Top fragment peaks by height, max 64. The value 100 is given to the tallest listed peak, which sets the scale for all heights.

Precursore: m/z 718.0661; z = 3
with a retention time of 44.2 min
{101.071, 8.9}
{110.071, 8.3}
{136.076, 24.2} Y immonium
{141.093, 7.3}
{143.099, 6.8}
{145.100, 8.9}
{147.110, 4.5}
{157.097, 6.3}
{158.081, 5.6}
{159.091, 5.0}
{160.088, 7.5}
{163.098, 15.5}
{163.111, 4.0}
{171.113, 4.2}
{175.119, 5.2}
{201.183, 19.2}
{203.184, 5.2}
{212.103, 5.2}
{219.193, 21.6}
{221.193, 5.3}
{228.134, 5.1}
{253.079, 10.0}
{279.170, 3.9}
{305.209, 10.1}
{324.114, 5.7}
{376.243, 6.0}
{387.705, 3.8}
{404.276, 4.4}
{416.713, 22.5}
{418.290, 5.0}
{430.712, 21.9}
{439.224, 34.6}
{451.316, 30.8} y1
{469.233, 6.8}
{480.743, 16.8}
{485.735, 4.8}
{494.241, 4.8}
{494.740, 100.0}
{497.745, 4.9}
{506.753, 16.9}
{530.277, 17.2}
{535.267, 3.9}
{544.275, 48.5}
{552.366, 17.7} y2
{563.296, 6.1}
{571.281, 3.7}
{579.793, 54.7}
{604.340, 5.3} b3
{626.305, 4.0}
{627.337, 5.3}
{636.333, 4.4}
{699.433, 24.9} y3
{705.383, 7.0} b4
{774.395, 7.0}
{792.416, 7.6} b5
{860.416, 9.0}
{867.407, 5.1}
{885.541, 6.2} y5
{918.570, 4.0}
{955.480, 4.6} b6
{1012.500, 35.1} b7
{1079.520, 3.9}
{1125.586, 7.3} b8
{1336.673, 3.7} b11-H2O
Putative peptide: [iTRAQ8plex]-ANNTSYGLAASVFTK[iTRAQ8plex]
How sure: 0.99
Error: -1.0 ppm; Intensity explained: 22%; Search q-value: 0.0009; Observed mass: 2151.176 Da; Order not fixed by the main ion series: A1-N3, S11-V12

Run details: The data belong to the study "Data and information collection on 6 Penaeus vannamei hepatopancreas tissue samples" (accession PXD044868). The specimen is from Penaeus vannamei. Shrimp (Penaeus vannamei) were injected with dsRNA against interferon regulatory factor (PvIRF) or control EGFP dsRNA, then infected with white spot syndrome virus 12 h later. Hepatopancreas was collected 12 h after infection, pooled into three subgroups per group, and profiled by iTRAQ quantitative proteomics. Experimental condition: material: hepatopancreas; treatment: white spot syndrome virus infection; time: 12 h post infection. The proteins were cleaved with trypsin. Recorded on Q Exactive HF.